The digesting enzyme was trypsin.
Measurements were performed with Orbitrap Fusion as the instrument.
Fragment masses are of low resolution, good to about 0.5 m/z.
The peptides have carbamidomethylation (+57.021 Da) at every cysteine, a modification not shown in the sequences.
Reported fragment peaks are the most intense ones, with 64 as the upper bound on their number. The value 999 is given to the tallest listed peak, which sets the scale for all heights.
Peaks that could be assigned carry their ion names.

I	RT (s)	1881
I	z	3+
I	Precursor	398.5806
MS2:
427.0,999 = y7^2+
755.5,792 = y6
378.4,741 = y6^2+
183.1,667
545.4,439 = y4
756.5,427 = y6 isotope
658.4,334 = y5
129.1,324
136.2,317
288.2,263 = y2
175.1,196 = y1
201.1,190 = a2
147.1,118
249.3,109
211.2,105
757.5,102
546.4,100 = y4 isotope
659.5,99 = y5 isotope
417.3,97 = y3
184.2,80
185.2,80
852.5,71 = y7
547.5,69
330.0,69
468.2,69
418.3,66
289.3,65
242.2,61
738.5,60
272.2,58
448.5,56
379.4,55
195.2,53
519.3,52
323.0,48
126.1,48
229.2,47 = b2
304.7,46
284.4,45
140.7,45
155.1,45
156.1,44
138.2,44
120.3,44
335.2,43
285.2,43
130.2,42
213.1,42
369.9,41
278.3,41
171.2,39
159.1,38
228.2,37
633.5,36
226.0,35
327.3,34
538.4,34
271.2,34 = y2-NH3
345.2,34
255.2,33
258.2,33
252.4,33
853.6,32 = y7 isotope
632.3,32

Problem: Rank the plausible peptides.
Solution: EVLPPLKEIR, confident